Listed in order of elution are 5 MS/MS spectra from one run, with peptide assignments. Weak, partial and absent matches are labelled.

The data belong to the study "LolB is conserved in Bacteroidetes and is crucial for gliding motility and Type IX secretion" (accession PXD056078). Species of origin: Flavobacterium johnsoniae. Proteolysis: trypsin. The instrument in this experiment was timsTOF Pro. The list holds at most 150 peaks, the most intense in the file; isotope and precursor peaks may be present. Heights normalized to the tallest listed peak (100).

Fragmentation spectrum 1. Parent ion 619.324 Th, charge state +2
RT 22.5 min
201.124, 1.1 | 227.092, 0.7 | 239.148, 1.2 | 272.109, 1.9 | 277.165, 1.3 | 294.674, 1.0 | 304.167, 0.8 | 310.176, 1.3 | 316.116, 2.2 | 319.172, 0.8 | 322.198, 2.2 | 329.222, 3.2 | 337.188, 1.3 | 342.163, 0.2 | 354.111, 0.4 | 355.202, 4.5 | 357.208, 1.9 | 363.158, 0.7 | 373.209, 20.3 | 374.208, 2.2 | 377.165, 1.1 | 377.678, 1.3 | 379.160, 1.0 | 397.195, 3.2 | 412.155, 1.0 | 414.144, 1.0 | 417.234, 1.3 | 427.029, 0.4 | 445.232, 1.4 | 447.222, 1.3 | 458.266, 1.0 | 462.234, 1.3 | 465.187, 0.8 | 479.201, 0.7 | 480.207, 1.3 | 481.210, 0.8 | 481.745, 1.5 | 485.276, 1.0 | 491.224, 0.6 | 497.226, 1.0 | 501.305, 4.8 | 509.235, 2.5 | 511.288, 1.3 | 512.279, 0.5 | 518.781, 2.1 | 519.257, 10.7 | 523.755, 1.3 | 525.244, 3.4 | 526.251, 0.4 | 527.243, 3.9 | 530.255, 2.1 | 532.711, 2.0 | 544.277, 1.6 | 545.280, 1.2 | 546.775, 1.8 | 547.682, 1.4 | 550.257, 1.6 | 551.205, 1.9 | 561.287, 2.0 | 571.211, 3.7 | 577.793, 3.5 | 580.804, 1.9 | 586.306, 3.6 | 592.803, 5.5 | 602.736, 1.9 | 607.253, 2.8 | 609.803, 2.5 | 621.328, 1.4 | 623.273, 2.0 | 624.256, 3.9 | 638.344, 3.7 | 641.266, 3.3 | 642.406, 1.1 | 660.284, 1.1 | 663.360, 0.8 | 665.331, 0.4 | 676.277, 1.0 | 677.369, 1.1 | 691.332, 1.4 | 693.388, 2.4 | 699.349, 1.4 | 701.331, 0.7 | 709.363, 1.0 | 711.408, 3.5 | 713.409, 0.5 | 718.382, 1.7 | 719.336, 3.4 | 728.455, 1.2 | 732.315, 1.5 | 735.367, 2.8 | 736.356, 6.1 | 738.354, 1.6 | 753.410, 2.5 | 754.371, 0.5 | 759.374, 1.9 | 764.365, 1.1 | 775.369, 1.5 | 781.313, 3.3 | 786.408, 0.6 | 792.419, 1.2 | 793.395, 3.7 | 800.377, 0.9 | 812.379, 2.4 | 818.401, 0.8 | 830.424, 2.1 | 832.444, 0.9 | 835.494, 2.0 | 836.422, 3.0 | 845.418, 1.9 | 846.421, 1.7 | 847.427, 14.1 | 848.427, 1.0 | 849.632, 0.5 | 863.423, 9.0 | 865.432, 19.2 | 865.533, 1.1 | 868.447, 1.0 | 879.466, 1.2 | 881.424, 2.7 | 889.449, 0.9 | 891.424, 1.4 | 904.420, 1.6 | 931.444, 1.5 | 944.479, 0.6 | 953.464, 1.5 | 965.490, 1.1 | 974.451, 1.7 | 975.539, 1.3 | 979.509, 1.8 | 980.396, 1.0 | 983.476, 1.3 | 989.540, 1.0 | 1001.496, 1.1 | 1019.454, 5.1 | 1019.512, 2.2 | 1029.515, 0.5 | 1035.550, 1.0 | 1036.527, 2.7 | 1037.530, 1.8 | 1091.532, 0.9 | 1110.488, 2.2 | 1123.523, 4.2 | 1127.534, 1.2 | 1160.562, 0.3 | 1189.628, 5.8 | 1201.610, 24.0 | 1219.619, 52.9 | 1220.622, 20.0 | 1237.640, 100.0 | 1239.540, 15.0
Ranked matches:
1. SIGVENLKPEK + an aluminium ion in place of three protons (+23.958 Da) (site open) (prob. 90%)
Peak identities: 373.209: y3; 865.432: b8; 847.427: b8-H2O; 519.257: y9++; 863.423: y7-H2O; 501.305: y4; 355.202: y3-H2O; 624.256: b6; 711.408: y6-NH3; 719.336: b7-H2O; 881.424: y7; 1019.512: y9-H2O; 357.208: b4; 481.745: b9++; 201.124: b2; 848.427: b8-H2O isotope; 1091.532: b10; 944.479: b9-H2O

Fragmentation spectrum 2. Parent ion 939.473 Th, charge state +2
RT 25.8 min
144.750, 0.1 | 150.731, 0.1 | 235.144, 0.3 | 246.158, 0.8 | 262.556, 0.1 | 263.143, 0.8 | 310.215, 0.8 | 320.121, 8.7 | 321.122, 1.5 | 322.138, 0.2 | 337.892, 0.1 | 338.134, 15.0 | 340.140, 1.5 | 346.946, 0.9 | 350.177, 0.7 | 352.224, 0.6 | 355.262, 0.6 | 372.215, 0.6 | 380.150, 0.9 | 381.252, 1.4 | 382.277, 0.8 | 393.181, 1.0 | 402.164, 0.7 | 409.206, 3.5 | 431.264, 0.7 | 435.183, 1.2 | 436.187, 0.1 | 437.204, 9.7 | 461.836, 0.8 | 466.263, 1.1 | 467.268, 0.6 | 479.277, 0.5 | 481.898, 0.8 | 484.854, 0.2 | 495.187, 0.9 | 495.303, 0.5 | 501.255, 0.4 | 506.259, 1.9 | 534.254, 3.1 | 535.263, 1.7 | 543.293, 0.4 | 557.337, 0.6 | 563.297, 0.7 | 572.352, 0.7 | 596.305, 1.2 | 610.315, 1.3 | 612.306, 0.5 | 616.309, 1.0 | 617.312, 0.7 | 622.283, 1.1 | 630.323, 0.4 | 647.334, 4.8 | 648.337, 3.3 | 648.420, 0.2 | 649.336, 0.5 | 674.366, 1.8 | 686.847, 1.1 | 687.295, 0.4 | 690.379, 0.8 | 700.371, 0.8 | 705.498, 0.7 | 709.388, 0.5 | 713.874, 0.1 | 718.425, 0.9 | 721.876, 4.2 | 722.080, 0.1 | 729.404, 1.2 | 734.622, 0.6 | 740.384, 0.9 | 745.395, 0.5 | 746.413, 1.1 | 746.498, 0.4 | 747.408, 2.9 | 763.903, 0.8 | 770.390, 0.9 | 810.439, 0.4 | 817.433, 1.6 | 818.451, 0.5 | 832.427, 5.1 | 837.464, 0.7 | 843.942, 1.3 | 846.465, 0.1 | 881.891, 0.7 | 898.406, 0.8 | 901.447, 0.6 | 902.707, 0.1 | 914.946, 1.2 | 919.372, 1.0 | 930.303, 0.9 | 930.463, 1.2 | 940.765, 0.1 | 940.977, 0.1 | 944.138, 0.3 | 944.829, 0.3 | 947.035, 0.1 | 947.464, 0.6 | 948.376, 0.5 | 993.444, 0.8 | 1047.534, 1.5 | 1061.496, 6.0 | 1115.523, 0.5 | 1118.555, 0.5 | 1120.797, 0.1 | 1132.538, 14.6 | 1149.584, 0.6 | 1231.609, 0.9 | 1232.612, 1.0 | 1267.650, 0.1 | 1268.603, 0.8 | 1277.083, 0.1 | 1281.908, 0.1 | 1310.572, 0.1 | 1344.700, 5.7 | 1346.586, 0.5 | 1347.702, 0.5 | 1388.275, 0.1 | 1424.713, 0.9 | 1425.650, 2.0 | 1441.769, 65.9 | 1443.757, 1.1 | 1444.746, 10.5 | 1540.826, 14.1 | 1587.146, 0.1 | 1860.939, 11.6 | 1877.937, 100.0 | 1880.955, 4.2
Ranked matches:
1. SSYVPLVANDSAENK[Carbamidomethyl]AR (prob. 65%)
2. SSYVPLVANDSAE[Carbamidomethyl]NKAR (prob. 5%)
Peak identities (top candidate): 1877.937: precursor; 1441.769: y13; 338.134: b3; 1132.538: y10; 1540.826: y14; 437.204: b4; 320.121: b3-H2O; 1061.496: y9; 1344.700: y12; 832.427: y7; 647.334: b6; 409.206: a4; 648.337: b6 isotope; 534.254: b5; 506.259: a5; 674.366: y5; 817.433: b8; 321.122: b3-H2O isotope; 381.252: int PLVA; 843.942: y15-NH3++; 930.463: precursor-H2O++; 746.413: b7; 1232.612: y11 isotope; 616.309: y11++; 1231.609: y11; 1424.713: y13-NH3; 246.158: y2; 310.215: int VPL; 402.164: int SAEN; 947.464: y8; 649.336: b6 2nd isotope; 745.395: y6; 1115.523: b11-H2O

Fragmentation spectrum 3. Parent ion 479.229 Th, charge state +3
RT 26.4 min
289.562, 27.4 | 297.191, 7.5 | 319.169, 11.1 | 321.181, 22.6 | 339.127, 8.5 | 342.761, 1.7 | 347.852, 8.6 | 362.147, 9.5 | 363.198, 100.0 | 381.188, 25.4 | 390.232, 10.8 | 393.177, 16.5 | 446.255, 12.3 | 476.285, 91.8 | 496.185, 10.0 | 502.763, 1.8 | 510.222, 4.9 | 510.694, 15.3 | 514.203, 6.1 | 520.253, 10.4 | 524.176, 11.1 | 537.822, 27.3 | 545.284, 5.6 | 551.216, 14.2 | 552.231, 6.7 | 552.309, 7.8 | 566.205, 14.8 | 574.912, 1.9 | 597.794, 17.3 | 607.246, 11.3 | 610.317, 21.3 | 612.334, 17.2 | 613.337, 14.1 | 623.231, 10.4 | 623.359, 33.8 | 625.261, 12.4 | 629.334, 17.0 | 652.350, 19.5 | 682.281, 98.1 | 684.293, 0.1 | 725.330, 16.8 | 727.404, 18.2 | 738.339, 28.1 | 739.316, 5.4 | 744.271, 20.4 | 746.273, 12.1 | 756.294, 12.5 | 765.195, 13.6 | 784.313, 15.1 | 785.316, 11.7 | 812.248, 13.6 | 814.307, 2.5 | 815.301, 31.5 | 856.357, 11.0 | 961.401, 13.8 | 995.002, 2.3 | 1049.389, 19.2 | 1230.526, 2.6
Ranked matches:
1. SVH[Carbamidomethyl]EDGMFLTSR (prob. 40%)
2. [Carbamidomethyl]-SVHEDGMFLTSR (prob. 35%)
Peak identities (top candidate): 363.198: y3; 682.281: b6; 476.285: y4; 623.359: y5; 381.188: b3; 625.261: b5; 607.246: b5-H2O; 510.222: b4

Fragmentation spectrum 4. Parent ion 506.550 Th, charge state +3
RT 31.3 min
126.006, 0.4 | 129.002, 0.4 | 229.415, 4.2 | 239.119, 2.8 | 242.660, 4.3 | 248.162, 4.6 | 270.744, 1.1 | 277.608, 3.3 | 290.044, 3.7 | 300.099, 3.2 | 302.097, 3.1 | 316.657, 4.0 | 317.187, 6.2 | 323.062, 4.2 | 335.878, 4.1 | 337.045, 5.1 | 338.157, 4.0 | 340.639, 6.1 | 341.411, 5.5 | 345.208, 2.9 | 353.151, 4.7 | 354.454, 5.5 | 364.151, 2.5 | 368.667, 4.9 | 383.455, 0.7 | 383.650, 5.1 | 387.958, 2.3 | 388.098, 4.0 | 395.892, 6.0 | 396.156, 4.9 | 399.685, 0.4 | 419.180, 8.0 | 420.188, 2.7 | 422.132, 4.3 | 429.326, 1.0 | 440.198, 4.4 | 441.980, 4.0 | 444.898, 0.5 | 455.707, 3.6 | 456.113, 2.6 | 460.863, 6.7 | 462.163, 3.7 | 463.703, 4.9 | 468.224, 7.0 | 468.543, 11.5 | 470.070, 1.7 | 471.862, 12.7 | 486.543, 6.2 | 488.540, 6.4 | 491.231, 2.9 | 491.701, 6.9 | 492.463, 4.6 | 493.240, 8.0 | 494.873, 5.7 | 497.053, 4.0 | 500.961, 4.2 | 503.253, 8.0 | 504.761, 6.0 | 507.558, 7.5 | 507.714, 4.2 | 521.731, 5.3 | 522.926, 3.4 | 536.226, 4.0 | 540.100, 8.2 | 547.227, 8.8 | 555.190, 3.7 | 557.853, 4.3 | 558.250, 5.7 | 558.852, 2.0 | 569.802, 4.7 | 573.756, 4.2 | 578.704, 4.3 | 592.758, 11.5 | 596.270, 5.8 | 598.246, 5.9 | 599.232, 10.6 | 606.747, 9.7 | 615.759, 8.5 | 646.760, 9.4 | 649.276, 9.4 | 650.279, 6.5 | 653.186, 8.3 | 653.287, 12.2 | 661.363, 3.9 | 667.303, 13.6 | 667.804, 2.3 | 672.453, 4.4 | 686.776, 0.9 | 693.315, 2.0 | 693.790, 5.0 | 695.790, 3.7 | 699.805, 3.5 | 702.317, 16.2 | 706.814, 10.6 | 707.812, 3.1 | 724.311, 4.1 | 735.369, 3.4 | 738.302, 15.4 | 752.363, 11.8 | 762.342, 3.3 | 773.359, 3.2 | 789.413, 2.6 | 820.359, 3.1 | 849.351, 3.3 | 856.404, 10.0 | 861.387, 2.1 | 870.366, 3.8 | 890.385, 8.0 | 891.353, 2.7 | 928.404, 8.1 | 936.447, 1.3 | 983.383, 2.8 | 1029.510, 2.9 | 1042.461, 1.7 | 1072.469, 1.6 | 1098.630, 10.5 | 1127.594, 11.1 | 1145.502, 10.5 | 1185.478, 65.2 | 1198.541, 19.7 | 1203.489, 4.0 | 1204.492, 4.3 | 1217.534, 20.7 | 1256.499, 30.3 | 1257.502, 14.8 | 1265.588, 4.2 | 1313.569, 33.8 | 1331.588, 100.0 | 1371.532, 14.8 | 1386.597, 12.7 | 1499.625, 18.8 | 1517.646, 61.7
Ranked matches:
1. DADAEIIVGGNYDK, carrying a calcium ion in place of two protons (+37.947 Da) at an undetermined site (prob. 90%)
Peak identities: 1331.588: y12; 1517.646: precursor; 1313.569: y12-H2O; 1256.499: b12; 1198.541: y11-H2O; 1257.502: b12 isotope; 1371.532: b13; 653.287: y6; 752.363: y7; 1145.502: y10; 596.270: y5; 302.097: b3

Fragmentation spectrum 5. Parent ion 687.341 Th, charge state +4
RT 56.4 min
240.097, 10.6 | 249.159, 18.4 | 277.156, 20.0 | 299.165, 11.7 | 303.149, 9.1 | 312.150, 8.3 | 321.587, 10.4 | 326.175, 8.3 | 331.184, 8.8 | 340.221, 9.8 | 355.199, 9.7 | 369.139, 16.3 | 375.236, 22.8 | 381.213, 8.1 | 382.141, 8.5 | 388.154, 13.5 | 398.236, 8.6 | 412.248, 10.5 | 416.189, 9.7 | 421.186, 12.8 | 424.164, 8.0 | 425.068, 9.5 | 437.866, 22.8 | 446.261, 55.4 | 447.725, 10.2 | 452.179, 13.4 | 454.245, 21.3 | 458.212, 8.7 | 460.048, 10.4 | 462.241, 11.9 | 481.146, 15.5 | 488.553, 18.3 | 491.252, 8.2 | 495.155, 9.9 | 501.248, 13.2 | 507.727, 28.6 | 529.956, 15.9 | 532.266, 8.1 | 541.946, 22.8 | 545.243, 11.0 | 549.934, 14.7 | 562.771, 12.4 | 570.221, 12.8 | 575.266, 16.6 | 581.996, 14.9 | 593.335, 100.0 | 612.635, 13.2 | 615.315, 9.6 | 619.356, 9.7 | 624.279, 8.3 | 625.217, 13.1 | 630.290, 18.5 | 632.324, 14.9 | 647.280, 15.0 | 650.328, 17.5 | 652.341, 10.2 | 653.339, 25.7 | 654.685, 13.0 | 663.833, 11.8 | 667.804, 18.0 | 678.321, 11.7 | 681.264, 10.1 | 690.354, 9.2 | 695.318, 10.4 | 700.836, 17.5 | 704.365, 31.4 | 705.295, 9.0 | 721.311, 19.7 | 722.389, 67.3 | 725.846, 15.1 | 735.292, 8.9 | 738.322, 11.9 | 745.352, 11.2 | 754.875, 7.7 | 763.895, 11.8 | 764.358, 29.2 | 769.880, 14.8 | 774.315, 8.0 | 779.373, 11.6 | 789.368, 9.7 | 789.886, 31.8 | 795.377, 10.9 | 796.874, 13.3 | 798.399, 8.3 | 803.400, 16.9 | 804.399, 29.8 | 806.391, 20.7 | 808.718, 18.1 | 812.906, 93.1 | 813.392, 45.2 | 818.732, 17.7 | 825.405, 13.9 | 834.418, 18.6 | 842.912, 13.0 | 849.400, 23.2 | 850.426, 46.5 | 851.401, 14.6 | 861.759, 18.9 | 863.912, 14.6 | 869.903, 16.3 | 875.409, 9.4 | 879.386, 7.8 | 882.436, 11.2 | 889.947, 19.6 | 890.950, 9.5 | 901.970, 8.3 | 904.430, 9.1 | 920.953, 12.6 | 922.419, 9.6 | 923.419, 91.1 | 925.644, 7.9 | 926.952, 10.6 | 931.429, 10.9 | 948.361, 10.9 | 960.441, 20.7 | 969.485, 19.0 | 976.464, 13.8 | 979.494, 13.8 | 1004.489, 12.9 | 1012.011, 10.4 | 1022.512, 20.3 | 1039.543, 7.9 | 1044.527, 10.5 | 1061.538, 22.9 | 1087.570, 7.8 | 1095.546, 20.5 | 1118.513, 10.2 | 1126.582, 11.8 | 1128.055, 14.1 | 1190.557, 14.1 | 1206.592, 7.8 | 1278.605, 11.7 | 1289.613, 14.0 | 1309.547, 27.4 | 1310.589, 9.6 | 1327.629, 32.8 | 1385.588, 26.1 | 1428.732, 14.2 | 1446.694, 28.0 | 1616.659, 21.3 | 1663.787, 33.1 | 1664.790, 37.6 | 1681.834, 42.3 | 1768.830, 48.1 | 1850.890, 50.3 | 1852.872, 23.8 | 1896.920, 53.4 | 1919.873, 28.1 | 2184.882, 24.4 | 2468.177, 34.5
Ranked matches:
1. YITDMGGIAVTPSIPEVQQEFASLR + an aluminium ion in place of three protons (+23.958 Da) (site open) (prob. 40%)
Peak identities: 593.335: y5; 812.906: y14++; 722.389: y6; 1896.920: b18; 1768.830: b17; 850.426: y7; 1327.629: y11; 704.365: y6-H2O; 804.399: y14-NH3++; 764.358: y13++; 375.236: y3; 277.156: b2; 249.159: a2; 851.401: b8; 738.322: b7; 1310.589: y11-NH3; 904.430: b9-H2O; 735.292: int PE[Cation:Al]VQQE; 624.279: b5